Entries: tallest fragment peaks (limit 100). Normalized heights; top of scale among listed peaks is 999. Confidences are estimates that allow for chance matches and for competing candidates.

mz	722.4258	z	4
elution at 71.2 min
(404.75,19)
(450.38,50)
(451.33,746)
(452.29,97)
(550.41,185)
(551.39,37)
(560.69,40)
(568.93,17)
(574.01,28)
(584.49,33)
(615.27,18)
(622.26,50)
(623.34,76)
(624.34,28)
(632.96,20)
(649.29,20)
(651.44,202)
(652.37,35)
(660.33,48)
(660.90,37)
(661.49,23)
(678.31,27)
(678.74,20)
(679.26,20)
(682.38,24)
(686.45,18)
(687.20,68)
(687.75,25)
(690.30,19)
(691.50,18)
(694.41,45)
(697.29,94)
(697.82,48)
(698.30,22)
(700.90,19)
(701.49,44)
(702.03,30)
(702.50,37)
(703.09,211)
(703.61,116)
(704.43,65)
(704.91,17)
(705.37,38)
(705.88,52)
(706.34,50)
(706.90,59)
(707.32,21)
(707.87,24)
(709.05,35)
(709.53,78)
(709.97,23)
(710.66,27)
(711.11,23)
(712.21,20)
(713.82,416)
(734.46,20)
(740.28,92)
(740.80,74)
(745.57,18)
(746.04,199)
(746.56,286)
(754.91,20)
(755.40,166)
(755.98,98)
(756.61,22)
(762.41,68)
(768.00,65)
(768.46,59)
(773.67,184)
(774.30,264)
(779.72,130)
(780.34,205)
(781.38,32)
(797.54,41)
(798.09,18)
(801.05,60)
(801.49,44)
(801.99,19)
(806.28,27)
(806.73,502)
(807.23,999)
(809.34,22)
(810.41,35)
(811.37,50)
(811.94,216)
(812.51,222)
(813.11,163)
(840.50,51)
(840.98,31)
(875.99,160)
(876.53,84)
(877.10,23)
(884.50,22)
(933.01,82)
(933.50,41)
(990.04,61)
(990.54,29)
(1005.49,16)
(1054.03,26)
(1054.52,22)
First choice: (+304.21)-K(+304.21)APIQTYVLGANNQETVK(+304.21), near certain
Mods: a TMTpro tag on the N-terminus, a TMTpro tag on K1 and a TMTpro tag on K18
Calculated monoisotopic mass: 2885.6796 Da
Error: -1.9 ppm
Share of listed intensity explained: 23%
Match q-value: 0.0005
Ions assigned:
m/z 451.33: y1
m/z 550.41: y2
m/z 651.44: y3
m/z 780.34: y4
m/z 755.40: b8^2
m/z 875.99: b11^2
m/z 933.01: b12^2
m/z 709.53: a1
m/z 452.29: y1 M+1
m/z 551.39: y2 M+1
m/z 652.37: y3 M+1
m/z 781.38: y4 M+1

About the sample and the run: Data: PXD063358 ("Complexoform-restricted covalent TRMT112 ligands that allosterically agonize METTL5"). Sample origin: Homo sapiens. Experimental condition: strain: Ramos; material: cells; extract: streptavidin enrichment of probe-labelled proteins (protein-directed ABPP); method: TMT multiplex, MS3, Orbitrap; multiplexed conditions: DMSO or competitors FWG-1A, FWG-1B, FWG-2A, FWG-2B (50 µM, 3 h) followed by alkyne probes FWG-3A, FWG-3B, FWG-4A, FWG-4B (10 µM, 1 h); fraction: 10. Digestion of the proteins employed trypsin. Frag. method: CID. Low-resolution MS/MS; allow 0.5 m/z on fragment masses.